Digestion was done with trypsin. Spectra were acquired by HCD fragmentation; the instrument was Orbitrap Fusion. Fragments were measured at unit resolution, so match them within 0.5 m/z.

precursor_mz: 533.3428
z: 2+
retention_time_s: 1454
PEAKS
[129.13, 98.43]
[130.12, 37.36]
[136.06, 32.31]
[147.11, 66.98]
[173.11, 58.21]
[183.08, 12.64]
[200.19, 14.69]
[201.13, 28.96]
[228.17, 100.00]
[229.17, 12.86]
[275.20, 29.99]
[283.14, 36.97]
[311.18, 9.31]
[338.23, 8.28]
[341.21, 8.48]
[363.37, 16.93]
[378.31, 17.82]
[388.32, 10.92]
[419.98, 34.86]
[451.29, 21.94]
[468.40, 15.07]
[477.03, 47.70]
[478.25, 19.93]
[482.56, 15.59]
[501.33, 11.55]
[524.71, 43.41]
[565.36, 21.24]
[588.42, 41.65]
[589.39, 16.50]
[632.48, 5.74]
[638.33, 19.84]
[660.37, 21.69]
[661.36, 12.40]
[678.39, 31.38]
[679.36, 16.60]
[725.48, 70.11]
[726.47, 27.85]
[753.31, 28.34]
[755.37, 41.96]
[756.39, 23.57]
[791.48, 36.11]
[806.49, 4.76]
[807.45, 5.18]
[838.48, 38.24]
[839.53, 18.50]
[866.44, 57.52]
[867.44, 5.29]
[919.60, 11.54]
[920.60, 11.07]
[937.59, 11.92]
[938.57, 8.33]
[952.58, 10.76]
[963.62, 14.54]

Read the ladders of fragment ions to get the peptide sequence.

Precursor record: m/z 533.3428 | charge 2+ | neutral mass 1064.671 Da.

The y series is read from the C-terminus and starts from water plus a proton (19.018):
y1 147.11: +128.09 = K/Q
y2 275.20: +128.09 = K/Q
y3 388.32: +113.12 = L/I
y4 501.33: +113.01 = L/I
y5 588.42: +87.09 = S
y6 725.48: +137.06 = H
y7 838.48: +113.00 = L/I
y8 952.58: +114.10 = N
How far from the last y ion to MH+? 113.10 = L/I

b ladder from the N-terminus, baseline proton = 1.007:
b2 228.17: +227.16 = a gap (could be A + R, or K/Q + V, or L/I + N, in either order)
b3 341.21: +113.04 = L/I
b5 565.36: +224.15 = a gap (could be H + S, in either order)
b6 678.39: +113.03 = L/I
b7 791.48: +113.09 = L/I
b8 919.60: +128.12 = K/Q
Whole peptide (MH+, less water) minus the last b ion: 128.07 = K/Q

The matched sequence, LNIHSIIKK, has a theoretical mass of 1064.671 Da. Telling L from I or K from Q takes more than these masses.

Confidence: high, 99%
Assigned peaks: 129.13 y1-H2O+, 147.11 y1+, 200.19 a2+, 228.17 b2+, 275.20 y2+, 283.14 b5++, 341.21 b3+, 363.37 y6++, 388.32 y3+, 419.98 y7++, 477.03 y8++, 501.33 y4+, 524.71 parent-H2O++, 565.36 b5+, 588.42 y5+, 589.39 y5+ M+1, 660.37 b6-H2O+, 678.39 b6+, 679.36 b6+ M+1, 725.48 y6+, 726.47 y6+ M+1, 791.48 b7+, 838.48 y7+, 839.53 y7+ M+1, 919.60 b8+, 952.58 y8+